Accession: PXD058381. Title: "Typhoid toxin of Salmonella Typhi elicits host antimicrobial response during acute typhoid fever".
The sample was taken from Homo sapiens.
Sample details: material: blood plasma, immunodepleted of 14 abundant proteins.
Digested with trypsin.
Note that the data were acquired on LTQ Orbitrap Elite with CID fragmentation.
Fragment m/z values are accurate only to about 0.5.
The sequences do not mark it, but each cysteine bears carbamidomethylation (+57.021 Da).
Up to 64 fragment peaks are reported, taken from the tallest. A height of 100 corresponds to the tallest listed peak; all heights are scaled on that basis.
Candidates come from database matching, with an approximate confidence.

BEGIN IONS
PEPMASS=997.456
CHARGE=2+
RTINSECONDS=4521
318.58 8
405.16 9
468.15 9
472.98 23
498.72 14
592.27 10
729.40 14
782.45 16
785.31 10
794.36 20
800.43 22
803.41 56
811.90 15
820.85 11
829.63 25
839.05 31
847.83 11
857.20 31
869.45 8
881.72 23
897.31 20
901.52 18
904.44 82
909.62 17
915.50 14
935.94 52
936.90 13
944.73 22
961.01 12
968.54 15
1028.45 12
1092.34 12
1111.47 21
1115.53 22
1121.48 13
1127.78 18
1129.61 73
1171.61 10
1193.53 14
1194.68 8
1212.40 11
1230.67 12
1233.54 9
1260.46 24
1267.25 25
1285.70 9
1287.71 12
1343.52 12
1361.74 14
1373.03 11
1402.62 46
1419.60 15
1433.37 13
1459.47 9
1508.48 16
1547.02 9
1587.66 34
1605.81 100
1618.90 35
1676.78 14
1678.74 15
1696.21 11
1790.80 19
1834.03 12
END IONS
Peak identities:
1605.81: y15
904.44: y17^2
1129.61: y11
803.41: y15^2
1402.62: b13
1618.90: b15
839.05: y16^2
800.43: y8
1790.80: b17
782.45: y8-H2O
915.50: y9
729.40: y7
1361.74: y13
1676.78: y16
1028.45: y10
592.27: y6
Sequences that fit:
1. SVMAPFTMTIDAHTN(deam)GN(deam)GK (0.95)
Formula: C84H132N22O30S2 | Calculated monoisotopic mass: 1992.8921 Da | Protein: Apolipoprotein B-100 (APOB, P04114) | Location: 1898-1916 | Taxon: Homo sapiens | Neutral mass: 1992.897 Da | Order not shown by the fragments: S1-V2, P5-F6, T7-M8, T14-N15, G16-N17, G18-K19